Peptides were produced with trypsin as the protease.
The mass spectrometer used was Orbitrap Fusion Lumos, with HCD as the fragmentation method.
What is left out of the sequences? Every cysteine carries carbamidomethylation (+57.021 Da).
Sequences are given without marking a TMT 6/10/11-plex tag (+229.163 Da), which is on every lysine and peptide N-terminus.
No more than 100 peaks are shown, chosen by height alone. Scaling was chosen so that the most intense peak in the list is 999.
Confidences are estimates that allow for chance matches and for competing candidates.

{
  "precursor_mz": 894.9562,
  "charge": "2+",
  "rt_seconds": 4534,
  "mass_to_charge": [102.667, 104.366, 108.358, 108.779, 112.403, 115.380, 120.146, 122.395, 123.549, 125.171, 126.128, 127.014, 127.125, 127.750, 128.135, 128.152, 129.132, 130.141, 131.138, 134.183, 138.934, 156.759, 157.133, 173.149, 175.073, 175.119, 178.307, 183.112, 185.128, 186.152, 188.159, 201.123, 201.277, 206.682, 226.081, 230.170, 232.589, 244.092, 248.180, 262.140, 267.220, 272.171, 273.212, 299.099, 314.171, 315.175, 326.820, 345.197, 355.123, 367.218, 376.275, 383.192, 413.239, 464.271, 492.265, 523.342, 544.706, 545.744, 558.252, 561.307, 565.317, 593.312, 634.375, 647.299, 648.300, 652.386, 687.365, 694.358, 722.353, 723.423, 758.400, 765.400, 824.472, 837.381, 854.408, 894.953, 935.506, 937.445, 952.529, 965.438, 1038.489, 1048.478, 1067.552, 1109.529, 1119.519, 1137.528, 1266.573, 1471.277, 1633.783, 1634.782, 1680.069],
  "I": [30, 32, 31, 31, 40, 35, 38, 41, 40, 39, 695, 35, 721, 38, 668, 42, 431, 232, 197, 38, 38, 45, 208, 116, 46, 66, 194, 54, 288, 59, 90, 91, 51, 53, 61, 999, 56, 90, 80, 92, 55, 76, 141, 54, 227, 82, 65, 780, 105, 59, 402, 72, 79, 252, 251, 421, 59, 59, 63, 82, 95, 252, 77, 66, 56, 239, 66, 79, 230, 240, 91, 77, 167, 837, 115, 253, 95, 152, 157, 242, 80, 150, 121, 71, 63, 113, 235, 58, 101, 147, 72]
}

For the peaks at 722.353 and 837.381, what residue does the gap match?
The spacing of 115.028 matches aspartate (D), whose residue mass is 115.027.

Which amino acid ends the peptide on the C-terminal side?
Lysine (K).

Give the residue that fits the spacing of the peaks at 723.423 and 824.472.
The difference is 101.049, which corresponds to threonine (T), residue mass 101.048.

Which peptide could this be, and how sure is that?
DFTEDQTAEFK
Certainty: 99%

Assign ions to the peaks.
y1+	376.275
y2+	523.342
y3+	652.386
y4+	723.423
y5+	824.472
y6+	952.529
y7+	1067.552
b1+	345.197
b2+	492.265
b3+	593.312
b4+	722.353
b5+	837.381
b6+	965.438
b8+	1137.528
b9+	1266.573
y3-H2O+	634.375
y6-NH3+	935.506
b7-H2O+	1048.478
b8-H2O+	1119.519
a2+	464.271
a3+	565.317
a4+	694.358
a6+	937.445
a8+	1109.529
p++	894.953
DQ internal	244.092
tag ion	230.170
reporter ion	126.128
reporter ion	127.125
reporter ion	128.135
reporter ion	129.132
reporter ion	130.141
reporter ion	131.138

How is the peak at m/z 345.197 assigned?
m/z 345.197 corresponds to b1+, i.e. the first residue (D), charge 1+.